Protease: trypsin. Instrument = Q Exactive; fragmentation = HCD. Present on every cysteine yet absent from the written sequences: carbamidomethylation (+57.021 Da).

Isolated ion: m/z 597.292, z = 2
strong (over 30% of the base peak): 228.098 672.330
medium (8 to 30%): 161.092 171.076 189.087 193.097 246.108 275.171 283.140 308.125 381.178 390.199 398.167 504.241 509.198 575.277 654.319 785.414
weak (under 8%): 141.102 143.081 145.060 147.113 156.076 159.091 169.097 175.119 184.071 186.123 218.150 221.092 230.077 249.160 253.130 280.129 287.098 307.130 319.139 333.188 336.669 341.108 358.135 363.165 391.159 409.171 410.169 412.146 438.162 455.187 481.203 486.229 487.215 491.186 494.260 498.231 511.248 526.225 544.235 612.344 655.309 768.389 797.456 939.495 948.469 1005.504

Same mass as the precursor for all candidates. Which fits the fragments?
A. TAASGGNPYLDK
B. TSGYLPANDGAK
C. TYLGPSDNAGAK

B fits best. Matched ions (b and y): 2 for A, 14 for B and 4 for C.

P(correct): 0.99
Annotation: 672.330 y7, 228.098 b3-H2O, 398.167 internal-PAND, 275.171 y3, 381.178 a4, 785.414 y8, 161.092 a2, 504.241 y5, 193.097 internal-GY-CO, 575.277 y6, 171.076 b2-H2O, 246.108 b3, 189.087 b2, 390.199 y4, 283.140 internal-PAN, 308.125 internal-SGY, 654.319 y7-H2O, 147.113 y1, 169.097 internal-PA, 655.309 y7-NH3, 221.092 internal-GY, 336.669 y7 2+, 526.225 internal-PANDGA, 1005.504 y10, 487.215 y5-NH3, 287.098 internal-NDG, 409.171 b4, 358.135 internal-ANDG, 230.077 internal-ND, 141.102 internal-PA-CO, 455.187 internal-PANDG, 145.060 internal-SG, 218.150 y2, 948.469 y9, 486.229 y5-H2O, 768.389 y8-NH3, 391.159 b4-H2O